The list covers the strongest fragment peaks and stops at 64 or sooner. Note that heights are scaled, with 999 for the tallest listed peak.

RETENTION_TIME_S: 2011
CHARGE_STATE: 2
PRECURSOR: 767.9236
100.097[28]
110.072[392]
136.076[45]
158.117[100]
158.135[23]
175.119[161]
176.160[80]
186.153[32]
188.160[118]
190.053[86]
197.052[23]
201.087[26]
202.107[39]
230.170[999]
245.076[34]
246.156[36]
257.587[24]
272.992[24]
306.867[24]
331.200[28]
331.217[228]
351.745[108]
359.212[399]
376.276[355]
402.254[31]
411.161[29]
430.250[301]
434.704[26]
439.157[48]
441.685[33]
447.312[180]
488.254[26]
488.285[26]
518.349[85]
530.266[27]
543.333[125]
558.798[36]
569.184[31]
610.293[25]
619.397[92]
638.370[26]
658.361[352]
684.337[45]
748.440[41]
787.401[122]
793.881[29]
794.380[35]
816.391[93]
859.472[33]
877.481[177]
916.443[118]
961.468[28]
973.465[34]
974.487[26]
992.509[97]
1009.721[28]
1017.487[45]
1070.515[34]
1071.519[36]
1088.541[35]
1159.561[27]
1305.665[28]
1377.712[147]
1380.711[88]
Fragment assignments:
| m/z | ion |
|---|---|
| 376.276 | y(1) |
| 447.312 | y(2) |
| 518.349 | y(3) |
| 619.397 | y(4) |
| 748.440 | y(5) |
| 877.481 | y(6) |
| 992.509 | y(7) |
| 359.212 | b(1) |
| 430.250 | b(2) |
| 543.333 | b(3) |
| 658.361 | b(4) |
| 787.401 | b(5) |
| 916.443 | b(6) |
| 1017.487 | b(7) |
| 1159.561 | b(9) |
| 859.472 | y(6)-H2O |
| 1070.515 | b(8)-H2O |
| 331.217 | a(1) |
| 402.254 | a(2) |
| 245.076 | int(DE) |
| 230.170 | tag ion |
| 1071.519 | b(8)-H2O M+1 |
Ranking:
1. (tmt)-EALDEETAAK(tmt) | 99%
Modifications: a TMT 6/10/11-plex tag on the N-terminus and a TMT 6/10/11-plex tag on K10 | Elemental formula: C60[13C]8H113N13[15N]2O24 | Calculated mass: 1533.8292 Da | Precursor error: +2.2 ppm | Matched intensity: 62% | Cleavages seen: 9 of 9 | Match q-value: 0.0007 | Protein match: Rab GTPase-binding effector protein 2 (Rabep2, Q91WG2) | Order not fixed by the main ion series: none

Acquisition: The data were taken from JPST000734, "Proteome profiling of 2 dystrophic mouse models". Species: Mus musculus. Sample details: strain: C57BL/6 background; material: tibialis anterior muscle; health: mixed: healthy and Duchenne muscular dystrophy models; time: 16 weeks of age; multiplexed genotypes: wild type, mdx, mdx52 (3 mice each); fraction: IEF fraction 17. Protease used: trypsin. These are HCD spectra acquired on Q Exactive.